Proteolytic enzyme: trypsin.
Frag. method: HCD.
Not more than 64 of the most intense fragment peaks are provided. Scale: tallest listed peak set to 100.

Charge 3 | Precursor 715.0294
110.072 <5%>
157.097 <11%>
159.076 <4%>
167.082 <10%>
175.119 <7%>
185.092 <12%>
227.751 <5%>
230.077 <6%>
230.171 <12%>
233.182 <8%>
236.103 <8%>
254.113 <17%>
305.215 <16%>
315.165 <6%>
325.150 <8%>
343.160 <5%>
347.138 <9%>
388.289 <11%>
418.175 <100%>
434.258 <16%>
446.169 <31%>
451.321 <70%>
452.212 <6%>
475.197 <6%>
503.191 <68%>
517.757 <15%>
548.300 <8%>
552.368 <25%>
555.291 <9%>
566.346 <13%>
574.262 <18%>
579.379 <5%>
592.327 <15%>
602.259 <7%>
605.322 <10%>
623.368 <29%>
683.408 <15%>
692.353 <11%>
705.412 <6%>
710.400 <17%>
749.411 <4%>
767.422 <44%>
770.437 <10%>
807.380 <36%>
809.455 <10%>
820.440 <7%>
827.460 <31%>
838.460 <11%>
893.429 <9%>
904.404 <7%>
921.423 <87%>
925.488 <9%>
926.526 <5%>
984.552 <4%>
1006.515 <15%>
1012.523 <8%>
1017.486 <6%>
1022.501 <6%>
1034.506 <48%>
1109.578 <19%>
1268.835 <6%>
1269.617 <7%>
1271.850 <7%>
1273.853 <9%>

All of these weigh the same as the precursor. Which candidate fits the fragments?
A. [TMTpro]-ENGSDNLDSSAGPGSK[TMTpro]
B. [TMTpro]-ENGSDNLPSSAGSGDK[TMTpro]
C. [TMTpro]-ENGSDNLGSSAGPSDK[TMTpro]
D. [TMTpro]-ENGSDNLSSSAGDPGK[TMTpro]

Pick B, [TMTpro]-ENGSDNLPSSAGSGDK[TMTpro].

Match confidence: confident
Ion assignments: b6 (921.423), y1 (451.321), b7 (1034.506), y5 (767.422), b5 (807.380), y3 (623.368), y9 (1109.578), y4 (710.400), tag ion (305.215), b1 (434.258), a7 (1006.515), y2 (566.346), PS internal (185.092), b4 (692.353), y6 (838.460), PS-CO internal (157.097), PS-H2O internal (167.082), b3 (605.322), y9++ (555.291), y7 (925.488), a6 (893.429), y8 (1012.523), b2 (548.300), b6-NH3 (904.404), y6-H2O (820.440), DN internal (230.077), b7-NH3 (1017.486), DNL internal (343.160), SA internal (159.076), y5-H2O (749.411)